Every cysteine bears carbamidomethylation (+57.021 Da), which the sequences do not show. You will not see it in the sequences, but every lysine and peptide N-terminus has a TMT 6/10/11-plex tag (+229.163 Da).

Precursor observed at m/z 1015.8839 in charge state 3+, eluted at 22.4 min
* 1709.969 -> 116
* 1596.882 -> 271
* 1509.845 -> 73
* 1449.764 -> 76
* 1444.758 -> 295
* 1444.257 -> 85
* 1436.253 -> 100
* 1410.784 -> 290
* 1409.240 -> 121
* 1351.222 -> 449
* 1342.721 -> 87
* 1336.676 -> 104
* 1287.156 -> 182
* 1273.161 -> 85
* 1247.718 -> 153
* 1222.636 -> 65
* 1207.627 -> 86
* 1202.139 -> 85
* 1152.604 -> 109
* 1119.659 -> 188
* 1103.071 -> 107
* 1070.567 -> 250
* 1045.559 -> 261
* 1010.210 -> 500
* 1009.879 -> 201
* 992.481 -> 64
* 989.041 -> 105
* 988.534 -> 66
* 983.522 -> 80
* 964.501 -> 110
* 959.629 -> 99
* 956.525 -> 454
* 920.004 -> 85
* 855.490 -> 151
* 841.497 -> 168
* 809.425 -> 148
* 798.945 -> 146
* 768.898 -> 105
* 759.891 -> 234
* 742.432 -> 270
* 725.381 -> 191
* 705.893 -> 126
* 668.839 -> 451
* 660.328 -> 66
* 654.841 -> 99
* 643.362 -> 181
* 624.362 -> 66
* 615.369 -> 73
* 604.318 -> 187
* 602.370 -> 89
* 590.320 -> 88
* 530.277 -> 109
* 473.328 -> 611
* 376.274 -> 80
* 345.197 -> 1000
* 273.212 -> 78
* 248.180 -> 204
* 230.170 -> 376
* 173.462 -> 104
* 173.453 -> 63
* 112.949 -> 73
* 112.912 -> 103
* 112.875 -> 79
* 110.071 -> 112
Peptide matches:
1. N(deam)GQLVVDNHEISVYQCKEPK (0.99)
Calculated mass: 3044.6210 Da; Error: +2.9 ppm; Share of listed intensity explained: 84%; Order not shown by the fragments: G2-Q3
Marked peaks: 376.274 is y1 | 473.328 is y2 | 602.370 is y3 | 959.629 is y4 | 1119.659 is y5 | 1247.718 is y6 | 624.362 is y6++ | 1410.784 is y7 | 705.893 is y7++ | 1509.845 is y8 | 1596.882 is y9 | 798.945 is y9++ | 1709.969 is y10 | 855.490 is y10++ | 920.004 is y11++ | 988.534 is y12++ | 1045.559 is y13++ | 1103.071 is y14++ | 1152.604 is y15++ | 1202.139 is y16++ | 1351.222 is y19++ | 345.197 is b1 | 530.277 is b3 | 643.362 is b4 | 742.432 is b5 | 841.497 is b6 | 956.525 is b7 | 1070.567 is b8 | 1207.627 is b9 | 604.318 is b9++ | 1336.676 is b10 | 668.839 is b10++ | 1449.764 is b11 | 725.381 is b11++ | 768.898 is b12++ | 1222.636 is b17++ | 1287.156 is b18++ | 1342.721 is y19-NH3++ | 660.328 is b10-NH3++ | 759.891 is b12-H2O++ | 809.425 is b13-H2O++ | 615.369 is a4 | 1009.879 is prec-H2O+++ | 1010.210 is prec-NH3+++ | 110.071 is imm H | 230.170 is whole tag | 989.041 is y12++ 13C

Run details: The sample material stems from Homo sapiens. The sample: material: sperm from semen; clinical group: normal. The enzyme used for digestion was trypsin. Run on Orbitrap Fusion, fragmented with HCD.